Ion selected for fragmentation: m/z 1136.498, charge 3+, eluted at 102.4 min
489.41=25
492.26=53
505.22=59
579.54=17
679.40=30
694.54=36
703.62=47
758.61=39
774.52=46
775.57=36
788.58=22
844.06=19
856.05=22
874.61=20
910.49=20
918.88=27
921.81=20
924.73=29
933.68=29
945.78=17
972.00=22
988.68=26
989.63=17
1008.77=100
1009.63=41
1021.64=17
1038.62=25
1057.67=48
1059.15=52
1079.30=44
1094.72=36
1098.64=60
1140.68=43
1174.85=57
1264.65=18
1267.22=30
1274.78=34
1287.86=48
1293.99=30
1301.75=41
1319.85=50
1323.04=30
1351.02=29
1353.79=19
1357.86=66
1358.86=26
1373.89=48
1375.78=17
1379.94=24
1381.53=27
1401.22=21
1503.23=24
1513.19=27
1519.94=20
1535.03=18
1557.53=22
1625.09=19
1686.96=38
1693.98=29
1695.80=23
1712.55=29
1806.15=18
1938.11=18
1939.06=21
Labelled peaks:
m/z 1008.77: y10
m/z 1357.86: y13
m/z 505.22: y10^2+
m/z 703.62: y7
m/z 774.52: y8
m/z 1009.63: y10 13C
m/z 758.61: b6
m/z 1686.96: y16
m/z 988.68: b8
m/z 1358.86: y13 13C
m/z 788.58: y22^3+
m/z 1939.06: b17 13C
m/z 1519.94: b13
m/z 921.81: b25^3+
m/z 844.06: y16^2+
m/z 1938.11: b17
m/z 989.63: b8 13C
Shortlist:
1. [Gln->pyro-Glu]-QM[Oxidation]REVDDDGEVVFMATDISM[Oxidation]DPHAGEIATGR: 65%
2. [Gln->pyro-Glu]-QMREVDDDGEVVFM[Oxidation]ATDISM[Oxidation]DPHAGEIATGR: 20%
The fragments leave the site open.
Neutral mass: 3406.472 Da

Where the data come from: Sample species: Haloferax volcanii. The enzyme used for digestion was trypsin. Note that the data were acquired on LTQ Orbitrap Velos with CID fragmentation. Fragment masses are of low resolution, good to about 0.5 m/z.